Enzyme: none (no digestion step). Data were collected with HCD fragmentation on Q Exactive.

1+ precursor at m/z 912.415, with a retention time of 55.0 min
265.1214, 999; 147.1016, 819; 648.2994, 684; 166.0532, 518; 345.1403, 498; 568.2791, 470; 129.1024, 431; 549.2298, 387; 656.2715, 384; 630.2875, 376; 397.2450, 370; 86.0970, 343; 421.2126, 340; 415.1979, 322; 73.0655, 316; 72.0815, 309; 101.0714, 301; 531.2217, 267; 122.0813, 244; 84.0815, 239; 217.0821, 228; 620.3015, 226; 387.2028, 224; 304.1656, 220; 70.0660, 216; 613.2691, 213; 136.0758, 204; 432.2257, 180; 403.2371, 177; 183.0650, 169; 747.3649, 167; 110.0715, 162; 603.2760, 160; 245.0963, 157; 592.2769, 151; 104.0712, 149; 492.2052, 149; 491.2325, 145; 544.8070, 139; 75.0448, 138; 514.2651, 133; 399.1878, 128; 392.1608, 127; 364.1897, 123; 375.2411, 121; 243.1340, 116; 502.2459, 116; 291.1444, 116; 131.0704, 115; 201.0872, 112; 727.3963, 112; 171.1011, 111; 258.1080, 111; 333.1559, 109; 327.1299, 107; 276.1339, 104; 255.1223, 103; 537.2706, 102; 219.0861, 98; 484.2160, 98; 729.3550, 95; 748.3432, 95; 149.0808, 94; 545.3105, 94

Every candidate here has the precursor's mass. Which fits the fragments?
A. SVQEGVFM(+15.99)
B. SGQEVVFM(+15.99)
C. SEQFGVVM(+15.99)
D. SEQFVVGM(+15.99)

Answer: C
Totals of matched b and y ions: 2 for A, 2 for B, 11 for C and 7 for D.

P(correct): 0.99
Peak annotations: 72.08 = V immonium, 101.07 = Q immonium, 166.05 = y1, 217.08 = b2, 265.12 = y2, 304.17 = internal FGV, 333.16 = internal QFG, 345.14 = b3, 364.19 = y3, 421.21 = y4, 432.23 = internal QFGV, 492.21 = b4, 531.22 = b5-H2O, 549.23 = b5, 568.28 = y5, 620.30 = a6, 630.29 = b6-H2O, 648.30 = b6, 729.36 = b7-H2O, 747.36 = b7